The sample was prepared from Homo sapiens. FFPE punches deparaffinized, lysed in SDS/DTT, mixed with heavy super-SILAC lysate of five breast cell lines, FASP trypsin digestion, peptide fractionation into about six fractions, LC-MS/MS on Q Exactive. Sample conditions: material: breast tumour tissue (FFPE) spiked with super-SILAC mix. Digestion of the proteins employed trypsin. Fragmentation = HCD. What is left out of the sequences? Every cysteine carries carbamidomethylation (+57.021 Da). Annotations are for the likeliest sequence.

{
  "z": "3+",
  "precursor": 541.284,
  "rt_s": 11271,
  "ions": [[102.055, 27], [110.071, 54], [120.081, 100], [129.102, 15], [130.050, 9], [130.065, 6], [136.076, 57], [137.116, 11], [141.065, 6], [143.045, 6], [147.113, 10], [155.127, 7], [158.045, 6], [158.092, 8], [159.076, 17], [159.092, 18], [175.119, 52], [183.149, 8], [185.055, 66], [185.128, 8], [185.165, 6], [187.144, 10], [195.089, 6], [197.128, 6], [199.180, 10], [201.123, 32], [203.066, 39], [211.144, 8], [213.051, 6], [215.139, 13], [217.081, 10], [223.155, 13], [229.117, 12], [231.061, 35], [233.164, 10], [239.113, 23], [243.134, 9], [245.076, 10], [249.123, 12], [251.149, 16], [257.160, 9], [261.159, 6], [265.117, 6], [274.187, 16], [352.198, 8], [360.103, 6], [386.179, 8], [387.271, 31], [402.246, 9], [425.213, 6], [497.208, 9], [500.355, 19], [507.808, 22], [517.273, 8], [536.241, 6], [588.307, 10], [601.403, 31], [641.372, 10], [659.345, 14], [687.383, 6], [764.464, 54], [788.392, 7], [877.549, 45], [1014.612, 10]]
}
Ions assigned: y1 (175.12), y2 (274.19), y3 (387.27), y4 (500.36), y5 (601.40), y6 (764.46), y7 (877.55), y8 (1014.61), y8++ (507.81), b2 (231.06), b3 (360.10), y1-NH3 (158.09), y2-NH3 (257.16), y11-H2O++ (687.38), b2-H2O (213.05), a2 (203.07), internal TL-CO (187.14), internal TL-H2O (197.13), internal TL (215.14), internal DE-CO (217.08), internal HL-CO (223.16), internal TH (239.11), internal DE (245.08), internal FT (249.12), internal HL (251.15), internal YT (265.12), internal THL (352.20), internal FTH (386.18), imm. E (102.06), imm. H (110.07), imm. F (120.08), imm. Y (136.08)
Match: DDEFTHLYTLIVR
Posterior probability: 99%
Elemental formula: C74H112N18O23; Cleavages seen: 10 of 12; From protein: Calreticulin (CALR, P27797); Measured neutral mass: 1620.830 Da